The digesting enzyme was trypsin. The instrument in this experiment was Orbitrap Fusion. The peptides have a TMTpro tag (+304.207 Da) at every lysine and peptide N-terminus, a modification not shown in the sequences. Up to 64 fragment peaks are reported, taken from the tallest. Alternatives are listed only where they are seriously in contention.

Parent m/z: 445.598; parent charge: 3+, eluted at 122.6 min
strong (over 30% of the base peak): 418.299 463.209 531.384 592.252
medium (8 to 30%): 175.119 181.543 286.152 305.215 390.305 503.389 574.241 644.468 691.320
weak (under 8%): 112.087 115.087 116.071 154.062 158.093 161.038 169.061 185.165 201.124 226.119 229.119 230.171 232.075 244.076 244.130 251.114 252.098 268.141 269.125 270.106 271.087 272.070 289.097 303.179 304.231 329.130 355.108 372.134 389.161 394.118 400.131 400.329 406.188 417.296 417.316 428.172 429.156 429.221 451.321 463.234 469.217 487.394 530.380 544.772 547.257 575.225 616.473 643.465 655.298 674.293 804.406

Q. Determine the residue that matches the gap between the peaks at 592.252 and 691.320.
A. Taking the difference yields 99.068, in agreement with valine (V), residue mass 99.068.

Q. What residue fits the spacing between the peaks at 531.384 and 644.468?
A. For a gap of 113.084, the match is leucine or isoleucine (L/I), with residue mass 113.084.

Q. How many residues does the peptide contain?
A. 9 residues long.

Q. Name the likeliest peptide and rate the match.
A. LIIVEGCQR
Chance of being right: 0.99
Runners-up: none close

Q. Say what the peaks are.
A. 112.087 Imm-R-NH3, 158.093 y1-NH3, 161.038 int GC, 175.119 y1, 201.124 int VE-CO, 229.119 int VE, 232.075 int CQ, 286.152 y2-NH3, 289.097 int GCQ, 303.179 y2, 305.215 whole tag, 389.161 y3-NH3, 390.305 a1, 406.188 y3, 418.299 b1, 463.209 y4, 503.389 a2, 531.384 b2, 574.241 y5-H2O, 575.225 y5-NH3, 592.252 y5, 616.473 a3, 644.468 b3, 674.293 y6-NH3, 691.320 y6, 804.406 y7

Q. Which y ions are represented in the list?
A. y1, y2, y3, y4, y5, y6 and y7.